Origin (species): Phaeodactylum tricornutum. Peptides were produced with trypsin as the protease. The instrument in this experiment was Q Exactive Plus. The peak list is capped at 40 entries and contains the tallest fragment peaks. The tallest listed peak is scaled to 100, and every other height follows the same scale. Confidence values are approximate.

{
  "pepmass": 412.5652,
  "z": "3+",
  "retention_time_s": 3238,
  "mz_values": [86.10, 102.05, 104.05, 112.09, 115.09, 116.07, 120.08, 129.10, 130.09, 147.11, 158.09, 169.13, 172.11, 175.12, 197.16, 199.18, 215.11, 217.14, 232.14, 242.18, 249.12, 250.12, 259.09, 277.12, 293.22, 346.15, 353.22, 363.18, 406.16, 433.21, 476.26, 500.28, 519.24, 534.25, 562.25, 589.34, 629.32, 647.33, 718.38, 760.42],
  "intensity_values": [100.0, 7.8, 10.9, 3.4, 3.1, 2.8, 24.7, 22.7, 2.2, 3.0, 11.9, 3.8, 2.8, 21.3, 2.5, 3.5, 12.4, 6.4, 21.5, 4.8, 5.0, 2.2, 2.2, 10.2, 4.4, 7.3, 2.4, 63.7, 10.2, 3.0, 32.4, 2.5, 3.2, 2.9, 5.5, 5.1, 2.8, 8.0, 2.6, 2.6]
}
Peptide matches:
- LKFEELLMGR [98%]
Molecular formula: C56H94N14O15S; Theoretical neutral mass: 1234.6744 Da; Intensity explained: 84%; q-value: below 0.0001; Protein's organism: Phaeodactylum tricornutum; Precursor neutral mass: 1234.674 Da; Residues whose order the peaks leave open: L1-K2, F3-E4
Fragment assignments:
| m/z | ion |
|---|---|
| 86.10 | imm L/I |
| 102.05 | imm E |
| 104.05 | imm M |
| 112.09 | imm R-NH3 |
| 120.08 | imm F |
| 158.09 | y1-NH3 |
| 175.12 | y1 |
| 215.11 | y2-NH3 |
| 232.14 | y2 |
| 242.18 | b2 |
| 249.12 | internal FE-CO |
| 259.09 | internal EE |
| 277.12 | internal FE |
| 346.15 | y3-NH3 |
| 363.18 | y3 |
| 406.16 | internal FEE |
| 476.26 | y4 |
| 500.28 | b4-H2O |
| 519.24 | internal FEEL |
| 534.25 | internal KFEE |
| 589.34 | y5 |
| 629.32 | b5-H2O |
| 647.33 | b5 |
| 718.38 | y6 |
| 760.42 | b6 |